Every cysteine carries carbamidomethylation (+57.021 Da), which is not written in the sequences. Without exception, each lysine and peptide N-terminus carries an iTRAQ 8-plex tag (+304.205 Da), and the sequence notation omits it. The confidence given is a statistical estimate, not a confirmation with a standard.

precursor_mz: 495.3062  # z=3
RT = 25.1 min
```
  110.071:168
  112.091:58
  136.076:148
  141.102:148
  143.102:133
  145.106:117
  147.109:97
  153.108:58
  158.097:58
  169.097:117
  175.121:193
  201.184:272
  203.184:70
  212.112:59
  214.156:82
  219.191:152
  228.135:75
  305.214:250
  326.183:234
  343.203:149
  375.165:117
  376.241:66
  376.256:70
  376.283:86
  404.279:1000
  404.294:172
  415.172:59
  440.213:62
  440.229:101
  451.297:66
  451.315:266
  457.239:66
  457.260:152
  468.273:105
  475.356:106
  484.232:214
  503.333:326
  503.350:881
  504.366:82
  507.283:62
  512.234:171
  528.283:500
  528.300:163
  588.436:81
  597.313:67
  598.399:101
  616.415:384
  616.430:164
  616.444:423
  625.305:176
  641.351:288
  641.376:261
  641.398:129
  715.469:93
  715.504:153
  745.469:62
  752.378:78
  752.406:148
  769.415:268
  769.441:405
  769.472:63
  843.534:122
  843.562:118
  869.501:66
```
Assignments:
- PA-CO internal, 141.102
- PA internal, 169.097
- y1, 175.121
- VQ internal, 228.135
- whole tag, 305.214
- y3-NH3, 326.183
- y3, 343.203
- a1, 376.283
- b1, 404.279
- y4-NH3, 440.229
- y4, 457.260
- a2, 475.356
- b2, 503.350
- y5, 528.283
- a3, 588.436
- b3, 616.430
- y6, 641.376
- b4, 715.504
- y7-NH3, 752.406
- y7, 769.441
- b5, 843.562
Possible peptides:
1. VVLVQIANPAR	secure, 99%
Calculated mass: 1482.9189 Da; Explained intensity: 48%; Backbone bonds with an ion: 9 of 10; Precursor neutral mass: 1482.897 Da; Stretches of unproven order: P9-A10

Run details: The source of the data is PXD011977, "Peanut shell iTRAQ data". Species sampled: Arachis hypogaea. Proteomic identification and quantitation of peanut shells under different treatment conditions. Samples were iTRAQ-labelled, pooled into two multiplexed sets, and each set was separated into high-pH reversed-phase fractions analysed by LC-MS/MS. Sample details: run type: fraction series; material: shell; extract: high-pH reversed-phase peptide fraction; itraq channels: mixed treatment conditions. Proteins were digested with trypsin. Instrument of acquisition: TripleTOF 5600.